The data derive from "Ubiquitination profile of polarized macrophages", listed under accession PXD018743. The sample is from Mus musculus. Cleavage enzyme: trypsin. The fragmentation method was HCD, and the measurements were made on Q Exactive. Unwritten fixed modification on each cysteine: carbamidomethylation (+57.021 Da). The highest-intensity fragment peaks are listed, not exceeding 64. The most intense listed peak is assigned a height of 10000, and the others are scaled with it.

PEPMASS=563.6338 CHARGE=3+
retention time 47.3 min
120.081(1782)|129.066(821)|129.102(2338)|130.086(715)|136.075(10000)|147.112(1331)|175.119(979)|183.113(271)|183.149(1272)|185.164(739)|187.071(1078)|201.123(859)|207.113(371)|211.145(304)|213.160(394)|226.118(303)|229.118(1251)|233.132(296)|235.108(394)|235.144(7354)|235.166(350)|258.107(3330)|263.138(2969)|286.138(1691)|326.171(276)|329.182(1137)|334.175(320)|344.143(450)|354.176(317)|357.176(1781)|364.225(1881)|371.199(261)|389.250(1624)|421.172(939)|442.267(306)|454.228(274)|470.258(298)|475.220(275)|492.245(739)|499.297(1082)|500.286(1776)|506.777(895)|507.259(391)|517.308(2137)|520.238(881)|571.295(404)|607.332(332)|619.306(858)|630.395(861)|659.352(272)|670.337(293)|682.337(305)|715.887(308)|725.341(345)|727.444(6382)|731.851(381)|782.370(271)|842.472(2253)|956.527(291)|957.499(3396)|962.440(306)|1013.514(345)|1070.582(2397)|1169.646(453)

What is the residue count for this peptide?
Number of residues: 14.

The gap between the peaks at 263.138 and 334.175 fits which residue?
The gap equals 71.037 and corresponds to alanine (A), which has a residue mass of 71.037.

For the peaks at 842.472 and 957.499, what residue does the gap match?
The distance between the peaks is 115.027, which fits the residue mass of aspartate (D), 115.027.

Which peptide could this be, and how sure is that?
VYAGEVLDDPIQK(gg)K
Chance of being right: 99%

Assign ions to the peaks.
147.112 = y1 +K, 389.250 = y2 +K(gg), 517.308 = y3 +Q, 630.395 = y4 +I, 727.444 = y5 +P, 364.225 = y5^2+, 842.472 = y6 +D, 957.499 = y7 +D, 1070.582 = y8 +L, 1169.646 = y9 +V, 263.138 = b2 +VY, 334.175 = b3 +A, 520.238 = b5 +GE, 619.306 = b6 +V, 962.440 = b9 +LDD, 129.102 = y1-H2O, 130.086 = y1-NH3, 499.297 = y3-H2O, 500.286 = y3-NH3, 235.144 = a2, 492.245 = a5, 129.066 = internal AG, 183.149 = internal PI-CO, 185.164 = internal VL-CO, 187.071 = internal GE, 201.123 = internal EV-CO, 207.113 = internal YA-CO, 211.145 = internal PI, 213.160 = internal VL, 229.118 = internal EV, 235.108 = internal YA, 258.107 = internal AGE, 286.138 = internal GEV, 326.171 = internal DPI, 344.143 = internal LDD, 357.176 = internal AGEV, 421.172 = internal YAGE, 454.228 = internal DPIQ, 136.075 = Imm-Y

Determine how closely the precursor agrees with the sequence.
Using the theoretical m/z of 563.6333, one obtains an error of +0.9 ppm.

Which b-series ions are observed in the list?
b2, b3, b5, b6 and b9.

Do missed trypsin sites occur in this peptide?
It has none.

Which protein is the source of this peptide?
Phospholipid-transporting ATPase (Atp8b4, A2ANX3), residues 414 to 427.